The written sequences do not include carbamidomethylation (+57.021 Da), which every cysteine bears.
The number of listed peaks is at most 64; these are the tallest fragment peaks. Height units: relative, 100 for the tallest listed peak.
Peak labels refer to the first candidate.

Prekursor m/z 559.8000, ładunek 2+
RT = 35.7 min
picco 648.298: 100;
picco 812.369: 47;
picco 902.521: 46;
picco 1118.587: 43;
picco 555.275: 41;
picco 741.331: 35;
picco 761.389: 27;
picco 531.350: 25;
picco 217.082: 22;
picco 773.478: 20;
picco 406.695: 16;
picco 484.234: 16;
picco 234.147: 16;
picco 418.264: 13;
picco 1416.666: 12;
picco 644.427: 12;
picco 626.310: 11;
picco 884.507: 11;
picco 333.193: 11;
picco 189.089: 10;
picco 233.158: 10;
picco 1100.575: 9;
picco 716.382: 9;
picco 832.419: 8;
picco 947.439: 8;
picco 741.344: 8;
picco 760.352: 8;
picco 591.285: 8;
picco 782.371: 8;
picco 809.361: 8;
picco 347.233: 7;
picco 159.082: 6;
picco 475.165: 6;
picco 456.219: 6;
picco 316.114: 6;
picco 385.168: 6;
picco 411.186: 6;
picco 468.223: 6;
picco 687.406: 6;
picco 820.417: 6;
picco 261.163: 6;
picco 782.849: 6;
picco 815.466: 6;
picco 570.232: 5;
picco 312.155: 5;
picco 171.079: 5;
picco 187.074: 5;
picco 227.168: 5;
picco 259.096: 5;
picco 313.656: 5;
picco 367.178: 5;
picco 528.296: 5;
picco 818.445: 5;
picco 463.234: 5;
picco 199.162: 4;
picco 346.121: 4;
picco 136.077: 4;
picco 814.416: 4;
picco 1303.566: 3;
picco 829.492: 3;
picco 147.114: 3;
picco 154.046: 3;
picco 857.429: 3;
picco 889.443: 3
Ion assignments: 147.114 = y1, 189.089 = a2, 217.082 = b2, 234.147 = y2, 346.121 = b3, 347.233 = y3, 418.264 = y4, 475.165 = b4, 531.350 = y5, 570.232 = b5-H2O, 644.427 = y6, 773.478 = y7, 884.507 = y8-H2O, 902.521 = y8, 1118.587 = precursor
Peptide: SEEEILAISK (99%)
Modifications: none
Calculated monoisotopic mass: 1117.5867 Da
Bond coverage: 8 of 9
Measured neutral mass: 1117.585 Da

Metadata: Proteins were proteolysed with trypsin.